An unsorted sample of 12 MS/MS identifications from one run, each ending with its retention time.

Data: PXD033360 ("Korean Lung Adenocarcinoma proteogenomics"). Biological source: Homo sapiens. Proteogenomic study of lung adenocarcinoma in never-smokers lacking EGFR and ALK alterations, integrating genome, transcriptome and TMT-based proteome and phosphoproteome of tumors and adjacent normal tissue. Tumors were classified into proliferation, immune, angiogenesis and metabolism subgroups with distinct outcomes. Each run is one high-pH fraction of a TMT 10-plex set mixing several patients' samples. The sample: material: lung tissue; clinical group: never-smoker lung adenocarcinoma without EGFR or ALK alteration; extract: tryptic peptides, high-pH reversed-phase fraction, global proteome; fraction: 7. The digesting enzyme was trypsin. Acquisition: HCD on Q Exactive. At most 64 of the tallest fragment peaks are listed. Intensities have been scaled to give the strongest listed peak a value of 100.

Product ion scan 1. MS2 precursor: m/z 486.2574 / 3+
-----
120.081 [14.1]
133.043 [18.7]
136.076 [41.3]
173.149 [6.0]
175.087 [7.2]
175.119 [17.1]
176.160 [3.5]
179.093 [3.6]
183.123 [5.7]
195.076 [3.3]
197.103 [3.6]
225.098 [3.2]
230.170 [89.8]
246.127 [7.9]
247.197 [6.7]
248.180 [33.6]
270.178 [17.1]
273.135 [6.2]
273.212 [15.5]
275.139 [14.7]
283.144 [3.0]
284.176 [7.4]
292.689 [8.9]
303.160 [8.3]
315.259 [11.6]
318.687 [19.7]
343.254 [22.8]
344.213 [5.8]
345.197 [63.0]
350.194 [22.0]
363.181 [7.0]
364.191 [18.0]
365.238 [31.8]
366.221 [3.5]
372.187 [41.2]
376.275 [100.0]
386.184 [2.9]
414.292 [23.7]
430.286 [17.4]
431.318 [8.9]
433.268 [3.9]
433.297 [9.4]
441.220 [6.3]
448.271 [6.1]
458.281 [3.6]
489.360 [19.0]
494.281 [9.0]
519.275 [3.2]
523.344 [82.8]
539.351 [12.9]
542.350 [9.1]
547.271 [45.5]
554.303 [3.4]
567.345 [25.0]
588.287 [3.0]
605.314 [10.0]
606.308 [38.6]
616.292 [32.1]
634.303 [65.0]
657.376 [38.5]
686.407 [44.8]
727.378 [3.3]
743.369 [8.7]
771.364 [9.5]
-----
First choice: [+229.1629]-DW[+15.9949]SHYFK[+229.1629], 0.90
Annotated peaks:
376.275,y1
230.170,intact tag
523.344,y2
634.303,b3
345.197,b1
547.271,b2
686.407,y3
136.076,imm. Y
606.308,a3
616.292,b3-H2O
120.081,imm. F
771.364,b4
743.369,a4
197.103,int SH-CO
225.098,int SH
519.275,a2
386.184,b4(2+)
RT: 130.2 min

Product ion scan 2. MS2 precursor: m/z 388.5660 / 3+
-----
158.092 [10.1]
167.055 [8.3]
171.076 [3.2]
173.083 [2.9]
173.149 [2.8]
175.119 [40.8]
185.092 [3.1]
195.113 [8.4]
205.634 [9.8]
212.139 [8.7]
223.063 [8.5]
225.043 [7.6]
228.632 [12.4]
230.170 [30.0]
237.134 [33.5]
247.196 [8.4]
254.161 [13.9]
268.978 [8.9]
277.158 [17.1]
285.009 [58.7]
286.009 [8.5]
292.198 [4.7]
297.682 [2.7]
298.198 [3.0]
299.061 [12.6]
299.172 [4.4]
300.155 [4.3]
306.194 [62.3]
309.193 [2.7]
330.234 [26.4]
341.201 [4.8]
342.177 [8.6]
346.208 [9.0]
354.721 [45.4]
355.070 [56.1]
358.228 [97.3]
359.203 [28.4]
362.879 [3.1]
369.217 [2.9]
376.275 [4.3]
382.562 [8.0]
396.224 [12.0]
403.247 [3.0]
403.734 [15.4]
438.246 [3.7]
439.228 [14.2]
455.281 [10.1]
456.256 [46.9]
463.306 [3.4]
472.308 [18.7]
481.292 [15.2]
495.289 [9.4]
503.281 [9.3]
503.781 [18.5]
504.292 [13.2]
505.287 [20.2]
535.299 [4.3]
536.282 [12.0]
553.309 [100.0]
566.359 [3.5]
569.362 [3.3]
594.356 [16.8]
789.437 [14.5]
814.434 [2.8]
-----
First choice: [+229.1629]-QPRPPPSR, 0.99
Annotated peaks:
553.309,y5
358.228,b1
306.194,b3(2+)
456.256,y4
354.721,b4(2+)
175.119,y1
230.170,intact tag
359.203,y3
330.234,a1
277.158,y5(2+)
594.356,b3-NH3
403.734,y7(2+)
789.437,y7-NH3
439.228,y4-NH3
254.161,int PR
228.632,y4(2+)
536.282,y5-NH3
158.092,y1-NH3
455.281,b2
495.289,b7(2+)
346.208,b4-NH3(2+)
342.177,y3-NH3
195.113,int PP
382.562,parent-H2O(3+)
535.299,y5-H2O
438.246,y4-H2O
185.092,int PS
403.247,b5(2+)
297.682,b3-NH3(2+)
RT: 64.3 min

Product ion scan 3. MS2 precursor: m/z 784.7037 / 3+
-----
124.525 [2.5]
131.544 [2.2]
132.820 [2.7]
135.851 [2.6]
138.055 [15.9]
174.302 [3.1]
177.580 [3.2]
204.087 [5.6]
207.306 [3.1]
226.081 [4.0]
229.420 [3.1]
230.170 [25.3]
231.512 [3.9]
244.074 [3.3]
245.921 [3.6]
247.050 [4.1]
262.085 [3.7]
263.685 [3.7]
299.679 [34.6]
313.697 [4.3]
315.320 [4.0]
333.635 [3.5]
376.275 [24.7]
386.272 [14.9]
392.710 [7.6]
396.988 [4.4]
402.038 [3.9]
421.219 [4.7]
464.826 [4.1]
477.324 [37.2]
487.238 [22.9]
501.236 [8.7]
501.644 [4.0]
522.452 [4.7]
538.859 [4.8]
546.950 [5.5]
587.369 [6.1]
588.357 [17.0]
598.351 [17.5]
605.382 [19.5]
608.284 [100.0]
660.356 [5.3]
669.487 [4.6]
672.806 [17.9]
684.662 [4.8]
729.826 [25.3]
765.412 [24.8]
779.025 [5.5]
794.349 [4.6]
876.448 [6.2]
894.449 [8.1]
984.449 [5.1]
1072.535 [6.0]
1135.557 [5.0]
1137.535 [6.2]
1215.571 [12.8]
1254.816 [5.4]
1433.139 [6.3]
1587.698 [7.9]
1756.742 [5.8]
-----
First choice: [+229.1629]-RPDGEGC[+57.0215]VDENEC[+57.0215]QTK[+229.1629], 0.99
Annotated peaks:
608.284,b9(2+)
477.324,y2
299.679,b3(2+)
230.170,intact tag
729.826,b11(2+)
765.412,y4
376.275,y1
605.382,y3
672.806,b10(2+)
598.351,b3
588.357,y3-NH3
386.272,b1
1215.571,b9
501.236,b7(2+)
894.449,y5
1587.698,b12
392.710,b5(2+)
876.448,y5-H2O
1137.535,y7
587.369,y3-H2O
779.025,parent-NH3(3+)
984.449,b7-NH3
421.219,b6(2+)
794.349,b12(2+)
RT: 87.7 min

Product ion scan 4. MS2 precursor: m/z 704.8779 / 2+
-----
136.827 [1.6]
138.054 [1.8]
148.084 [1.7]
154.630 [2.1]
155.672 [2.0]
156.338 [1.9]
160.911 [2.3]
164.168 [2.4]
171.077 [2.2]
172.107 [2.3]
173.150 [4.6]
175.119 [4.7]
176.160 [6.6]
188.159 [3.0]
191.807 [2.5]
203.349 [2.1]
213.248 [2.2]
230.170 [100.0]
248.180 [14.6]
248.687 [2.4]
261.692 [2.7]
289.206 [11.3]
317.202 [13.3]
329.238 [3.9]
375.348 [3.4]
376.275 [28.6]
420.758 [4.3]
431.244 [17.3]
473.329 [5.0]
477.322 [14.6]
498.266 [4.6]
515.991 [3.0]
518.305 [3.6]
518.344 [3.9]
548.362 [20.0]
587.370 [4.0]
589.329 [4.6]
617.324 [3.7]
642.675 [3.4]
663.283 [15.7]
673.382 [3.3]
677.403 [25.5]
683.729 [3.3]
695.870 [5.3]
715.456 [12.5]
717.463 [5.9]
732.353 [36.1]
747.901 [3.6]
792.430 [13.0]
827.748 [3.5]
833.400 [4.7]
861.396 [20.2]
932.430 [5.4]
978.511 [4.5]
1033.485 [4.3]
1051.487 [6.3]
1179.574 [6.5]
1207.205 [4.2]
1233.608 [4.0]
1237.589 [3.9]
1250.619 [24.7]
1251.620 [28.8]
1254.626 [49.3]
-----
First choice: [+229.1629]-SNWDEATK[+229.1629], 0.99
Annotated peaks:
230.170,intact tag
732.353,b4
376.275,y1
677.403,y4
861.396,b5
548.362,y3
431.244,b2
477.322,y2
317.202,b1
792.430,y5
289.206,a1
932.430,b6
695.870,parent-H2O(2+)
833.400,a5
589.329,a3
978.511,y6
1033.485,b7
617.324,b3
RT: 112.0 min

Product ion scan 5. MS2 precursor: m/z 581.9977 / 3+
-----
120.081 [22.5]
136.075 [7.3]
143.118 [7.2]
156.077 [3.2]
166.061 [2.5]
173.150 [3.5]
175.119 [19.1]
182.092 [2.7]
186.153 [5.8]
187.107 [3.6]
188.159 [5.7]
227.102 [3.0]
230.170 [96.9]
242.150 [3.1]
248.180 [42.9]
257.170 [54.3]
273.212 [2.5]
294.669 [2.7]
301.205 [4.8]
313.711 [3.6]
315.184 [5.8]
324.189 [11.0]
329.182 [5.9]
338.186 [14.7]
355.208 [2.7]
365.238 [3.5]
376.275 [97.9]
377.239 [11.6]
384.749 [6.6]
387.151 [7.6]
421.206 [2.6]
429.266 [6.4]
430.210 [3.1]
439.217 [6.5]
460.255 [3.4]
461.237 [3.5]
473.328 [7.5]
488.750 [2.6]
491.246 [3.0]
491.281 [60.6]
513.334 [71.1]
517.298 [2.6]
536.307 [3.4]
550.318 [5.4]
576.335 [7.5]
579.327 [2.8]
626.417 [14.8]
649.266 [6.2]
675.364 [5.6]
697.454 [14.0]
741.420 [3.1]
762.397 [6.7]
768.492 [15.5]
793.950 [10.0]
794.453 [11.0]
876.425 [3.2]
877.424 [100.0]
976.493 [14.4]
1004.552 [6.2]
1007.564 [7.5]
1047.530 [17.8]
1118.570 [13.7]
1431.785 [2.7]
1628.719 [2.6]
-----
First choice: [+229.1629]-FNPSSDVAALHK[+229.1629], 0.99
Annotated peaks:
877.424,b6
376.275,y1
230.170,intact tag
513.334,y2
491.281,b2
257.170,y2(2+)
120.081,imm. F
1047.530,b8
768.492,y5
626.417,y3
976.493,b7
697.454,y4
1118.570,b9
377.239,b1
387.151,int PSSD
762.397,b5
384.749,y5(2+)
675.364,b4
313.711,y3(2+)
242.150,int VAA
RT: 131.5 min

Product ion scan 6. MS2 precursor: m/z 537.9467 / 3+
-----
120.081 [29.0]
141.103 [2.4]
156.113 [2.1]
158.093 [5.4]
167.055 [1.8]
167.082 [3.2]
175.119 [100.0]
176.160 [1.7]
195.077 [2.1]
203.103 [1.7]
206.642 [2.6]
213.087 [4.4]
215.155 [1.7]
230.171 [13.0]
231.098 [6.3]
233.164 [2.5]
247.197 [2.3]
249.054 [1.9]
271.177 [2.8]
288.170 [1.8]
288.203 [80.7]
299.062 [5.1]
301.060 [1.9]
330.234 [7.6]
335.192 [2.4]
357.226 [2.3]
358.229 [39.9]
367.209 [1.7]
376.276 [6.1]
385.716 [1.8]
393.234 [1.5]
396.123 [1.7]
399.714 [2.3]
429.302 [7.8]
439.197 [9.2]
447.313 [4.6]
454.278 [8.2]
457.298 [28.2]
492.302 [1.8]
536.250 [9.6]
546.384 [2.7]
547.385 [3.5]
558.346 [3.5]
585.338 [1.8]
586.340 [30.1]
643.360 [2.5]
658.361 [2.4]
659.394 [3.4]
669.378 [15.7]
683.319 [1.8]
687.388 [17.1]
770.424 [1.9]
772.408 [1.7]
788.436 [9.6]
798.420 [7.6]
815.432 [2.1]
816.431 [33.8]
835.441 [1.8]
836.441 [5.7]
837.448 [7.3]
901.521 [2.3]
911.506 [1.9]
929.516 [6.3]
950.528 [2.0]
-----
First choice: [+229.1629]-QVETELFPC[+47.9847]LR, 0.90
Annotated peaks:
175.119,y1
288.203,y2
358.229,b1
816.431,b5
586.340,b3
120.081,imm. F
457.298,b2
687.388,b4
669.378,b4-H2O
230.171,intact tag
536.250,y4
788.436,a5
439.197,y3
429.302,a2
798.420,b5-H2O
330.234,a1
231.098,int ET
929.516,b6
158.093,y1-NH3
213.087,int ET-H2O
558.346,a3
659.394,a4
271.177,y2-NH3
901.521,a6
249.054,int PC[+47.9847]
911.506,b6-H2O
683.319,y5
203.103,int ET-CO
396.123,int FPC[+47.9847]
RT: 168.7 min

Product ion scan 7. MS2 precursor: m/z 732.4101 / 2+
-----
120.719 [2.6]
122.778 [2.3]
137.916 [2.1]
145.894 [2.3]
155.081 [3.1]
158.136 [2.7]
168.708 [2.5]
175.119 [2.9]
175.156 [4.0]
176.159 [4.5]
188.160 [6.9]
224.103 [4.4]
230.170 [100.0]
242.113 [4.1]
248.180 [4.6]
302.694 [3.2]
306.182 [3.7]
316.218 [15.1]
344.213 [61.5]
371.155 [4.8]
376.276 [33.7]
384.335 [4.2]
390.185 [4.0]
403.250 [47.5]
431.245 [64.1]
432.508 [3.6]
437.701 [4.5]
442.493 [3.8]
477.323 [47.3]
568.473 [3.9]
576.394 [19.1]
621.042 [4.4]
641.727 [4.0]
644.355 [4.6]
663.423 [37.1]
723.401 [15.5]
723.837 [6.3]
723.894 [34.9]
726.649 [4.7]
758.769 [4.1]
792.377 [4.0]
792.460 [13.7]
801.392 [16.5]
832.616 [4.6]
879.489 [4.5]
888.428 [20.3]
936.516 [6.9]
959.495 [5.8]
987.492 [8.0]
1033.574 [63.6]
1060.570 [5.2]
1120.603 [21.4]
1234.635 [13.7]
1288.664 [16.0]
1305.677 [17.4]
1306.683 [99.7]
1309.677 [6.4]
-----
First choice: [+229.1629]-NSPGSESVTK[+229.1629], 0.99
Annotated peaks:
230.170,intact tag
431.245,b2
1033.574,y8
344.213,b1
403.250,a2
477.323,y2
663.423,y4
723.894,parent-NH3(2+)
376.276,y1
1120.603,y9
888.428,b7
576.394,y3
801.392,b6
723.401,parent-H2O(2+)
316.218,a1
792.460,y5
987.492,b8
936.516,y7
959.495,a8
371.155,int PGSE
879.489,y6
224.103,int SPG-H2O
242.113,int SPG
155.081,int PG
RT: 90.6 min

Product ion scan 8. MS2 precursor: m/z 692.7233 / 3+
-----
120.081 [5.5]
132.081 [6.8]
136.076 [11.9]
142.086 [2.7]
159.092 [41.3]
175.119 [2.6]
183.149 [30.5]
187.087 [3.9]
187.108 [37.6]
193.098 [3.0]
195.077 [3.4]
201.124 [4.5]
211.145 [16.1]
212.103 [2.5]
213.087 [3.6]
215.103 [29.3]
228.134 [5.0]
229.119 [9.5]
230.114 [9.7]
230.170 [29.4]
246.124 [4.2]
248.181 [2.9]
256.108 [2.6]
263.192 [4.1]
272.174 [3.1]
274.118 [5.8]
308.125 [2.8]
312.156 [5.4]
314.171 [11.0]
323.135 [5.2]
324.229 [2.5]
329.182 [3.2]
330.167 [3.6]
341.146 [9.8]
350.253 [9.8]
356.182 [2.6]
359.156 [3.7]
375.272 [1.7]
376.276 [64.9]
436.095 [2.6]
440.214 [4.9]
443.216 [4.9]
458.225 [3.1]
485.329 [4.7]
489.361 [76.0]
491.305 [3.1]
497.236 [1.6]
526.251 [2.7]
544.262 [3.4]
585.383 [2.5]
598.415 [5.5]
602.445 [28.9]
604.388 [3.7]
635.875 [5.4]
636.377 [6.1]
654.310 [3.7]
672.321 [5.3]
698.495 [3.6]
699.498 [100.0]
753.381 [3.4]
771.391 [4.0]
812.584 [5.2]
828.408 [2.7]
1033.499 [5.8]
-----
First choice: DVVETQVGYSWLPLLK[+229.1629], 0.99
Annotated peaks:
699.498,y4
489.361,y2
376.276,y1
159.092,imm. W
187.108,a2
183.149,int LP-CO
230.170,intact tag
215.103,b2
602.445,y3
211.145,int LP
136.076,imm. Y
314.171,b3
350.253,y4(2+)
341.146,int ETQ-H2O
230.114,int TQ
229.119,int VE
274.118,int SW
312.156,int VET-H2O
672.321,b6
812.584,y5
228.134,int QV
443.216,b4
201.124,int VE-CO
246.124,int SW-CO
771.391,b7
654.310,b6-H2O
359.156,int ETQ
330.167,int VET
544.262,b5
753.381,b7-H2O
329.182,int TQV
458.225,int VETQ
308.125,int GYS
526.251,b5-H2O
828.408,b8
256.108,int SW-H2O
212.103,int TQ-H2O
324.229,int LPL
RT: 179.2 min

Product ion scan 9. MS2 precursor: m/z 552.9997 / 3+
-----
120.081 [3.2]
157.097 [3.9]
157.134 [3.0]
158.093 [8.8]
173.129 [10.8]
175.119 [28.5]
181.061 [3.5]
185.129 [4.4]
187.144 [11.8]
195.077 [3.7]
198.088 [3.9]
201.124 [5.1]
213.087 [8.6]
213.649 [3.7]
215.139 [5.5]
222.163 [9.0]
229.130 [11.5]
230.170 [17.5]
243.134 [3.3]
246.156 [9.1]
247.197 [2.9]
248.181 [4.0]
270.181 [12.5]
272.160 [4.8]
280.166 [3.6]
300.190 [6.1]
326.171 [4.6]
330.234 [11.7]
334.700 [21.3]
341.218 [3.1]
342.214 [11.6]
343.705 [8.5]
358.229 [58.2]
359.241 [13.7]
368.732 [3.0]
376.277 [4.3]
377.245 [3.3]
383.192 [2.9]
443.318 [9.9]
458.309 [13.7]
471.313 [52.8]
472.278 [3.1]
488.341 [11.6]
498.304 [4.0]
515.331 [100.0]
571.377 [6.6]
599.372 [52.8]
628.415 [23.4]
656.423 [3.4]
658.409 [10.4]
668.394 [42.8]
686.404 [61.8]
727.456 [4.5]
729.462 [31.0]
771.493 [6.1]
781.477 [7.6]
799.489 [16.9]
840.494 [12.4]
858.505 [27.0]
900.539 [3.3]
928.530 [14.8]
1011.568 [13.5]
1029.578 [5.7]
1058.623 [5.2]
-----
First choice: [+229.1629]-QIQSLETLGVLAR, 0.99
Annotated peaks:
515.331,y5
686.404,b4
358.229,b1
599.372,b3
471.313,b2
668.394,b4-H2O
729.462,y7
175.119,y1
858.505,y8
628.415,y6
230.170,intact tag
799.489,b5
928.530,b6
458.309,y4
359.241,y3
1011.568,b7-H2O
270.181,int LGV
840.494,y8-H2O
187.144,int TL-CO
330.234,a1
342.214,y3-NH3
229.130,y2-NH3
173.129,int SL-CO
658.409,a4
443.318,a2
246.156,y2
158.093,y1-NH3
781.477,b5-H2O
571.377,a3
771.493,a5
1029.578,b7
215.139,int TL
1058.623,y10
201.124,int SL
272.160,int TLG
185.129,int LA
498.304,y5-NH3
157.097,int GV
900.539,a6
243.134,int LE
341.218,int GVLA
157.134,int LA-CO
RT: 160.1 min

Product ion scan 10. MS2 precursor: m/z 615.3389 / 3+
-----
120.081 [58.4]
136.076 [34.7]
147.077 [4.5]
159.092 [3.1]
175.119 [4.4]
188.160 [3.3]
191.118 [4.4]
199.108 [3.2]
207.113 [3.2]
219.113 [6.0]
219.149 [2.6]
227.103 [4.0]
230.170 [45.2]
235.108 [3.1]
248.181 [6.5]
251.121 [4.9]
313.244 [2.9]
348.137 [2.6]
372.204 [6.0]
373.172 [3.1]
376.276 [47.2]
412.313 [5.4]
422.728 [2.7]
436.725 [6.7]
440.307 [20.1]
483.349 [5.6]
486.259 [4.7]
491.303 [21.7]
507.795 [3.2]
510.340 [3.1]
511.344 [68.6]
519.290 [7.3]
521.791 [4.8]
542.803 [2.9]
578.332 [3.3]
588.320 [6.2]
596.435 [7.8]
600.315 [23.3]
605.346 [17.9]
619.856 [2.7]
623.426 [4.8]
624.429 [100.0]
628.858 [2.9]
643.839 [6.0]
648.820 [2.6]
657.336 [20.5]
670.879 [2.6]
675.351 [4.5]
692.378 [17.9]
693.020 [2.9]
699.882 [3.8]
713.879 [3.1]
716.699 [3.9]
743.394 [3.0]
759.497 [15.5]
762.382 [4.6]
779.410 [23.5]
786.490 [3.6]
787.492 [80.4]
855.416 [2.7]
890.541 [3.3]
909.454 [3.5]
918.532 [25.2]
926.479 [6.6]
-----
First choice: [+229.1629]-PLALYMFSSNDK[+229.1629], 0.99
Annotated peaks:
624.429,b4
787.492,b5
511.344,b3
120.081,imm. F
376.276,y1
230.170,intact tag
136.076,imm. Y
918.532,b6
779.410,y5
491.303,y2
440.307,b2
692.378,y4
605.346,y3
759.497,a5
596.435,a4
926.479,y6
588.320,y3-NH3
483.349,a3
412.313,a2
762.382,y5-NH3
675.351,y4-NH3
909.454,y6-NH3
890.541,a6
207.113,int FS-CO
235.108,int FS
RT: 169.6 min

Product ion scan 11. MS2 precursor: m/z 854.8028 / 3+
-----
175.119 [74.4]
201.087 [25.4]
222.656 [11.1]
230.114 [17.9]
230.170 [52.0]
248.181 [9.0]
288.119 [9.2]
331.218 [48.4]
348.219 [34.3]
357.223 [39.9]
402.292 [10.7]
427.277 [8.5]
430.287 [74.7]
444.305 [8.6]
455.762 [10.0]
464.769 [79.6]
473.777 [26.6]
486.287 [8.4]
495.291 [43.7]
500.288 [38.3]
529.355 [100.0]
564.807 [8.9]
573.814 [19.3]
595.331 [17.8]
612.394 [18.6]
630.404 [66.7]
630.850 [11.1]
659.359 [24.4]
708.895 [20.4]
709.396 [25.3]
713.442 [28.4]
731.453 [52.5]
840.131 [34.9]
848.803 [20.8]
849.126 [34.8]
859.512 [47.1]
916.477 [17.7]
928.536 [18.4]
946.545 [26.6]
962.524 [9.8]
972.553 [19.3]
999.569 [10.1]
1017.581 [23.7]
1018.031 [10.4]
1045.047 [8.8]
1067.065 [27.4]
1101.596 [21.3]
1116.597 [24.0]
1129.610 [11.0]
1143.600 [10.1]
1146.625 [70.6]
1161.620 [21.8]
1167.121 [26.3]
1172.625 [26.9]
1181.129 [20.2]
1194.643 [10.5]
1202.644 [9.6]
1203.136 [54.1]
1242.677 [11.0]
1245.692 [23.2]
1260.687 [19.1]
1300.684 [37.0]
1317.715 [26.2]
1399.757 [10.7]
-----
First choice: [+229.1629]-TVVTTQSAEVGAAETTLTELRR, 0.99
Annotated peaks:
529.355,b3
430.287,b2
175.119,y1
1146.625,b9
630.404,b4
731.453,b5
230.170,intact tag
331.218,b1
859.512,b6
495.291,y8(2+)
1300.684,y12-NH3
849.126,parent-NH3(3+)
713.442,b5-H2O
1067.065,y20(2+)
1172.625,y10-NH3
946.545,b7
1317.715,y12
201.087,int AE
709.396,y13(2+) iso1
659.359,y12(2+)
1116.597,y21(2+)
1017.581,b8
1245.692,b10
1101.596,y9-NH3
848.803,parent-H2O(3+)
708.895,y13(2+)
972.553,y8-NH3
1260.687,y11
612.394,b4-H2O
928.536,b7-H2O
230.114,int TQ
595.331,y10(2+)
916.477,y17(2+)
222.656,y3(2+)
630.850,y11(2+)
1242.677,y11-H2O
1399.757,y13-NH3
402.292,a2
1194.643,b21(2+)
999.569,b8-H2O
288.119,int SAE
444.305,y3
427.277,y3-NH3
486.287,y8-H2O(2+)
RT: 149.6 min

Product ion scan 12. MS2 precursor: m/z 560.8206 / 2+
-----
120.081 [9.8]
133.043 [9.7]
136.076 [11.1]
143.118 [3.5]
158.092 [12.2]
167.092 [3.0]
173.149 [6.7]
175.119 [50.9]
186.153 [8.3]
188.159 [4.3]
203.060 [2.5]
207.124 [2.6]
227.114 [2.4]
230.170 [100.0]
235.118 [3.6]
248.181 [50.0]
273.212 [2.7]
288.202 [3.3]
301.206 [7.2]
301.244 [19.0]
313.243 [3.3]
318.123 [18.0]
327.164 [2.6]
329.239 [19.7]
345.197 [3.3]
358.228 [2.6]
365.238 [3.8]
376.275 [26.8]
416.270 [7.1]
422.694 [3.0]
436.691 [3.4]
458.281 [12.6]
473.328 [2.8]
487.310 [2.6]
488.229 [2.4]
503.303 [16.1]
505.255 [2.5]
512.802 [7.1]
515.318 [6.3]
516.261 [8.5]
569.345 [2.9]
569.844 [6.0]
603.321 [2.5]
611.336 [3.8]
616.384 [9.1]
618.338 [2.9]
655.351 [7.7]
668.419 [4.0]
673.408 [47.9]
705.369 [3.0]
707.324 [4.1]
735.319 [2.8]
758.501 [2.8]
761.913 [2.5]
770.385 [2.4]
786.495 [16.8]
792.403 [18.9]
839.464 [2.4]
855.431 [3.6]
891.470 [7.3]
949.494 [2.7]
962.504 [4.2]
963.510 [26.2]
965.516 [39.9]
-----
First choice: [+229.1629]-VSSIGLC[+57.0215]R, 0.99
Annotated peaks:
230.170,intact tag
175.119,y1
673.408,b5
329.239,b1
301.244,a1
792.403,y7
318.123,y2-NH3
786.495,b6
503.303,b3
158.092,y1-NH3
133.043,imm. C(cam)
616.384,b4
416.270,b2
705.369,y6
618.338,y5
758.501,a6
505.255,y4
488.229,y4-NH3
RT: 118.0 min